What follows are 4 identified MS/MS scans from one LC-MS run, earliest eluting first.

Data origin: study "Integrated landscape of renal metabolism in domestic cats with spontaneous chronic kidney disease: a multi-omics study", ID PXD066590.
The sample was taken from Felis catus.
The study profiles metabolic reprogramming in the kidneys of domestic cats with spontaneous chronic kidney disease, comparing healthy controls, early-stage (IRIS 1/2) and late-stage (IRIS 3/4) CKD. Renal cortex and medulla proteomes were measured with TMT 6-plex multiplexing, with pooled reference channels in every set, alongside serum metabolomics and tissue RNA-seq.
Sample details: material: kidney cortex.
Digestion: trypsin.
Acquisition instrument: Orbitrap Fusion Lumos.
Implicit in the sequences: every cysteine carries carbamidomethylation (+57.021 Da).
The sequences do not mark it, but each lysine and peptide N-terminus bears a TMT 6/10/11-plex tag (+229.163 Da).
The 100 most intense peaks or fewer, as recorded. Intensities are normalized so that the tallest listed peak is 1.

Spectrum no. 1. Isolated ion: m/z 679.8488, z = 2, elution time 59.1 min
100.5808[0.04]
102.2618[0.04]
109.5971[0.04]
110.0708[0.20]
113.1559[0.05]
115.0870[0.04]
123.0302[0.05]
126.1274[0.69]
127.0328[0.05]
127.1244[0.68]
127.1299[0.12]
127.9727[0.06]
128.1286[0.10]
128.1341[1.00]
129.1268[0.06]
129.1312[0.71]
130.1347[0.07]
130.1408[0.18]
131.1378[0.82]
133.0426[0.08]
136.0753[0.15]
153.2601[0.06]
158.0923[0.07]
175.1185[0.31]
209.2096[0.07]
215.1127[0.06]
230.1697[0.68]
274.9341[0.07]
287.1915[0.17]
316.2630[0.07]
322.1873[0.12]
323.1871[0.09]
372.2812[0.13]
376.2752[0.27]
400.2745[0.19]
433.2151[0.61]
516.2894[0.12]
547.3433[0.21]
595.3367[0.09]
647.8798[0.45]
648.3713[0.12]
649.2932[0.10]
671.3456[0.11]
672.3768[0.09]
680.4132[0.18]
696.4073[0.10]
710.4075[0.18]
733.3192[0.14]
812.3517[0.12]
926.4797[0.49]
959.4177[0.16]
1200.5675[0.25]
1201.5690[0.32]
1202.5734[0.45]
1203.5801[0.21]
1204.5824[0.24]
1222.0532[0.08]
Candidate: GLFYTDSNGR, 99%
Calculated mass: 1357.6829 Da
Bond coverage: 6 of 9
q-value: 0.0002
Protein: Lysosomal alpha-mannosidase (MAN2B1, O46432)
Protein positions: 739-748
Neutral mass: 1357.683 Da
Fragment ions: {"128.1341": "tag reporter", "131.1378": "tag reporter", "129.1312": "tag reporter", "126.1274": "tag reporter", "230.1697": "cleaved tag", "127.1244": "tag reporter", "433.2151": "y(4)", "926.4797": "b(6)", "175.1185": "y(1)", "547.3433": "b(3)", "400.2745": "b(2)", "130.1408": "tag reporter", "710.4075": "b(4)", "287.1915": "b(1)", "959.4177": "y(8)", "136.0753": "Y immonium", "372.2812": "a(2)", "127.1299": "tag reporter", "812.3517": "y(7)", "128.1286": "tag reporter", "649.2932": "y(6)", "158.0923": "y(1)-NH3", "130.1347": "tag reporter", "129.1268": "tag reporter", "215.1127": "y(2)-NH3"}

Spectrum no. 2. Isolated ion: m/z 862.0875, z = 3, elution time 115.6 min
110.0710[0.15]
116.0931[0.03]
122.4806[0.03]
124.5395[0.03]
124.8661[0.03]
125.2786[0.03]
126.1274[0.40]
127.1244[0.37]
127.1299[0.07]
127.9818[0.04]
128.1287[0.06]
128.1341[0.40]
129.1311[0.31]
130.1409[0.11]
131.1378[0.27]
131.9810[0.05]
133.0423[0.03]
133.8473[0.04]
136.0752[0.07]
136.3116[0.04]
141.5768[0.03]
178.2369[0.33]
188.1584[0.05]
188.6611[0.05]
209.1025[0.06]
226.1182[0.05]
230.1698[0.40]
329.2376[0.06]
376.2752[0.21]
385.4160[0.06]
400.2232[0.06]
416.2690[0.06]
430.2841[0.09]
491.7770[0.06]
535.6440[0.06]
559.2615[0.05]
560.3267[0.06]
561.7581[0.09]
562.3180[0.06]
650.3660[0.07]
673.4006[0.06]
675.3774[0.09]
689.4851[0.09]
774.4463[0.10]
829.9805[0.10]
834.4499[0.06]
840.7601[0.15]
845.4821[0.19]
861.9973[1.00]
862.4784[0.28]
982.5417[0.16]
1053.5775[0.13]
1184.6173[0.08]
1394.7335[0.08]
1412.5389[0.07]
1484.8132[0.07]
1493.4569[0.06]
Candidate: TVYGGGCSEM[Oxidation]LMAHAVTQLASR, 85%
Calculated mass: 2583.2447 Da
Bond coverage: 8 of 21
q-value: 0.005
Protein: T-complex protein 1 subunit beta (CCT2, A0ABI7WXP9)
Protein positions: 406-427
Neutral mass: 2583.241 Da
Fragment ions: {"126.1274": "tag reporter", "230.1698": "cleaved tag", "128.1341": "tag reporter", "127.1244": "tag reporter", "129.1311": "tag reporter", "131.1378": "tag reporter", "845.4821": "y(8)", "982.5417": "y(9)", "840.7601": "precursor-CH4SO^3", "110.0710": "H immonium", "1053.5775": "y(10)", "130.1409": "tag reporter", "774.4463": "y(7)", "675.3774": "y(6)", "430.2841": "b(2)", "1184.6173": "y(11)", "136.0752": "Y immonium", "127.1299": "tag reporter", "650.3660": "b(4)", "128.1287": "tag reporter", "491.7770": "y(9)^2", "400.2232": "internal-AVTQ", "133.0423": "C(cam) immonium"}

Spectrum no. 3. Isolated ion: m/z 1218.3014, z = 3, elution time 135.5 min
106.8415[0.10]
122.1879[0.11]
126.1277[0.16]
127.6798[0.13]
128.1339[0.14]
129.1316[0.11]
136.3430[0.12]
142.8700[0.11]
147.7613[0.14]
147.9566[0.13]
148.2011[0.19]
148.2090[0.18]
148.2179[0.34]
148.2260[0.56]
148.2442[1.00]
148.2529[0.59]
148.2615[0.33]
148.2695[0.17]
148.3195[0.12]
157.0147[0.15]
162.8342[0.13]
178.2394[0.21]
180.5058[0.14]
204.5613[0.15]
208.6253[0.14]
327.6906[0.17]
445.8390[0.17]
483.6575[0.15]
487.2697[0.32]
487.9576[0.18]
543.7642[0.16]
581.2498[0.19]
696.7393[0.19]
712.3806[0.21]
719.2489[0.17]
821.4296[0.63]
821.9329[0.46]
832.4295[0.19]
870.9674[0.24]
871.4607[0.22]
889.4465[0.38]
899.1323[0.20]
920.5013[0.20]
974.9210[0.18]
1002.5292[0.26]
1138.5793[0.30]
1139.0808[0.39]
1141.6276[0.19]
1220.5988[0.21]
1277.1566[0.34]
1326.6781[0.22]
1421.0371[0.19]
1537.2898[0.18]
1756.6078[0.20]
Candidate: QEPQPQRPPPAADVVASYDYLVIGGGSGGLASAR, 90%
Calculated mass: 3651.8848 Da
Bond coverage: 9 of 33
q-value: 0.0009
Neutral mass: 3651.882 Da
Fragment ions: {"821.4296": "b(13)^2", "821.9329": "b(13)^2 13C", "1139.0808": "b(19)^2 13C", "889.4465": "y(11)", "487.2697": "b(2)", "1138.5793": "b(19)^2", "1002.5292": "y(12)", "870.9674": "b(14)^2", "871.4607": "b(14)^2 13C", "712.3806": "b(4)", "920.5013": "b(15)^2", "832.4295": "y(10)", "126.1277": "tag reporter", "128.1339": "tag reporter", "129.1316": "tag reporter"}

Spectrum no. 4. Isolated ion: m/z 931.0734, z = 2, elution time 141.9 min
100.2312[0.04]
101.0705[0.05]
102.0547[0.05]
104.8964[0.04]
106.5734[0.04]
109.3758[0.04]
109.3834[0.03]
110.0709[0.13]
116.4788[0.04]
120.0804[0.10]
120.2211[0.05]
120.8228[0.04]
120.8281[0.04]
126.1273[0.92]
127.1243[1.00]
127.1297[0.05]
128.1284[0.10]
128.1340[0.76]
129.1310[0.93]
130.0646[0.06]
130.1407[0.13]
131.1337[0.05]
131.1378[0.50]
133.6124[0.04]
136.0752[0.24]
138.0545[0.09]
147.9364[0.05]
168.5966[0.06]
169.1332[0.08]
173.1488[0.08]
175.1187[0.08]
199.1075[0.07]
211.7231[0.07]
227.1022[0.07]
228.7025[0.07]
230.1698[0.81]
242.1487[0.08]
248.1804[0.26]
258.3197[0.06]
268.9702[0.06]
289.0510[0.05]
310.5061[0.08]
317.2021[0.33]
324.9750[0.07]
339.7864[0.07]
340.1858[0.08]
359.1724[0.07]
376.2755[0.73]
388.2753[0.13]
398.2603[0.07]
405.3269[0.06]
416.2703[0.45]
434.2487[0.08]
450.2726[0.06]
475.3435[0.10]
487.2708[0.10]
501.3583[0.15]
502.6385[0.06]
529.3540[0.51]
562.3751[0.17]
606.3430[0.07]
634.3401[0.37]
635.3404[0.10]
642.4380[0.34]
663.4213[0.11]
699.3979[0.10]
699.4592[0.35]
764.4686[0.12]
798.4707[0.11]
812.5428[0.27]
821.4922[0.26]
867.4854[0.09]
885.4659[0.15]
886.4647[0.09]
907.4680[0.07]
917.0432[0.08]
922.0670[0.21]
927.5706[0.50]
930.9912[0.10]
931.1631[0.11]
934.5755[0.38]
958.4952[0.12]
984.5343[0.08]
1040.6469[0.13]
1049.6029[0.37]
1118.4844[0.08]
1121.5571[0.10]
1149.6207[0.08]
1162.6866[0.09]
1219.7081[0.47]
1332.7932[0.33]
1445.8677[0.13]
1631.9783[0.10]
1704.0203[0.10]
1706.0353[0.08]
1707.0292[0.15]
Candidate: SVILGIDLGTTSVK, 99%
Calculated mass: 1860.1338 Da
Bond coverage: 13 of 13
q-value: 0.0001
Protein: Carbohydrate kinase FGGY N-terminal domain-containing protein (A0ABI7ZVS4)
Protein positions: 5-18
Neutral mass: 1860.132 Da
Fragment ions: {"127.1243": "tag reporter", "129.1310": "tag reporter", "126.1273": "tag reporter", "230.1698": "cleaved tag", "128.1340": "tag reporter", "376.2755": "y(1)", "529.3540": "b(3)", "927.5706": "b(7)", "131.1378": "tag reporter", "1219.7081": "y(10)", "416.2703": "b(2)", "934.5755": "y(7)", "1049.6029": "y(8)", "699.4592": "b(5)", "642.4380": "b(4)", "317.2021": "b(1)", "1332.7932": "y(11)", "812.5428": "b(6)", "821.4922": "y(6)", "922.0670": "precursor-H2O^2", "562.3751": "y(3)", "501.3583": "a(3)", "130.1407": "tag reporter", "1445.8677": "y(12)", "388.2753": "a(2)", "1040.6469": "b(8)", "764.4686": "y(5)", "663.4213": "y(4)", "475.3435": "y(2)", "128.1284": "tag reporter", "1162.6866": "y(9)", "398.2603": "b(2)-H2O", "127.1297": "tag reporter", "131.1337": "tag reporter"}